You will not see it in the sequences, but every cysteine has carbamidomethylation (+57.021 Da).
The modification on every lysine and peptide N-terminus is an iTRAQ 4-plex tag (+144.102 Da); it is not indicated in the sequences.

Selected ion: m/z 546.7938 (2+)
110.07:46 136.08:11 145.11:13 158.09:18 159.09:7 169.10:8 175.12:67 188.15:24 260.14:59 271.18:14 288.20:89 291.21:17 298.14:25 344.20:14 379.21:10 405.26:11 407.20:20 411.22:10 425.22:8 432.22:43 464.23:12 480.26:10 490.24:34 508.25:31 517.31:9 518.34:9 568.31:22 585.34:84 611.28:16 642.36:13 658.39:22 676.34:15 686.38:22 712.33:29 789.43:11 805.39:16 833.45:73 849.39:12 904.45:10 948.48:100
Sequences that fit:
- DFTPAELR (confidence 0.99)
Modifications: only the fixed ones | Intensity explained: 60% | Backbone bonds with an ion: 6 of 7 | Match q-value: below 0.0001 | Source protein: Membrane-associated progesterone receptor component 1 (Pgrmc1, O55022) | Protein's organism: Mus musculus | Measured neutral mass: 1091.573 Da
Fragment matches: y2 288.20 | y5 585.34 | y7 833.45 | y1 175.12 | b1 260.14 | b3-H2O 490.24 | b3 508.25 | int. PAE 298.14 | y6 686.38 | y5-NH3 568.31 | b2 407.20 | y1-NH3 158.09 | b6 805.39 | b5 676.34 | y2-NH3 271.18 | tag ion 145.11 | a2 379.21 | a3 480.26 | int. PAEL 411.22 | int. PA 169.10

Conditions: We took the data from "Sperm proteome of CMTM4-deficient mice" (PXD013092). This sample is of Mus musculus origin. Sample conditions: material: sperm; itraq mix: Cmtm4 knockout and wild type. Proteins were cut into peptides with trypsin. Instrument of acquisition: Q Exactive.